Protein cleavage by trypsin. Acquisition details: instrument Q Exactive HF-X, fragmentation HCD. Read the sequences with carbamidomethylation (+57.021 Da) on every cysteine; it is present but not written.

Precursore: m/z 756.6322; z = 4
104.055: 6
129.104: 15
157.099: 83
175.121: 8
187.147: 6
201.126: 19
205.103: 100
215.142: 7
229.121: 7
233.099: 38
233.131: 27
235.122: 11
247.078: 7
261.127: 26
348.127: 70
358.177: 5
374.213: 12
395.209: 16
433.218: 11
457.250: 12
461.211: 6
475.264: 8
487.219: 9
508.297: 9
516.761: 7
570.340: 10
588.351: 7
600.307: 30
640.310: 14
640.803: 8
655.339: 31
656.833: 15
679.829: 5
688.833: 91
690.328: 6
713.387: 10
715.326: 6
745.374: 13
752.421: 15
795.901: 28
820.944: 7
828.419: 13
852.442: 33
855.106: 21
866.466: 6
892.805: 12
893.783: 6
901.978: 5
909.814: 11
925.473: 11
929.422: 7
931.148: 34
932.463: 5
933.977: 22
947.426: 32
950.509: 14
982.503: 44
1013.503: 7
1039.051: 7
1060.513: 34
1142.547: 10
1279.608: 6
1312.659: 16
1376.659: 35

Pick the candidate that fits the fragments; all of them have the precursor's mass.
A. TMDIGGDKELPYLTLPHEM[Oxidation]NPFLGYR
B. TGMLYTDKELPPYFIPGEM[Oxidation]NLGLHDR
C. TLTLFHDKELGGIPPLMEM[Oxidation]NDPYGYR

A
Matching the b and y ions to the spectrum gives 26 for A, 2 for B and 5 for C.

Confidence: secure
Interpreted peaks:
175.121 → y1
395.209 → y3
508.297 → y4
752.421 → y6
866.466 → y7
1013.503 → y8
1142.547 → y9
1279.608 → y10
640.310 → y10++
1376.659 → y11
688.833 → y11++
745.374 → y12++
795.901 → y13++
852.442 → y14++
933.977 → y15++
982.503 → y16++
655.339 → y16+++
1039.051 → y17++
855.106 → y22+++
892.805 → y23+++
931.148 → y24+++
233.099 → b2
348.127 → b3
461.211 → b4
947.426 → b9
1060.513 → b10
1312.659 → y11-CH4SO
656.833 → y11-CH4SO++
679.829 → y11-H2O++
901.978 → y15-CH4SO++
950.509 → y16-CH4SO++
929.422 → b9-H2O
205.103 → a2
433.218 → a4
187.147 → int(LT-CO)
201.126 → int(DI-CO)
215.142 → int(LT)
229.121 → int(DI)
233.131 → int(PY-CO)
235.122 → int(PH)
247.078 → int(MD)
261.127 → int(PY)
358.177 → int(GGDK)
374.213 → int(LPY)
475.264 → int(PYLT)
588.351 → int(PYLTL)
104.055 → M immonium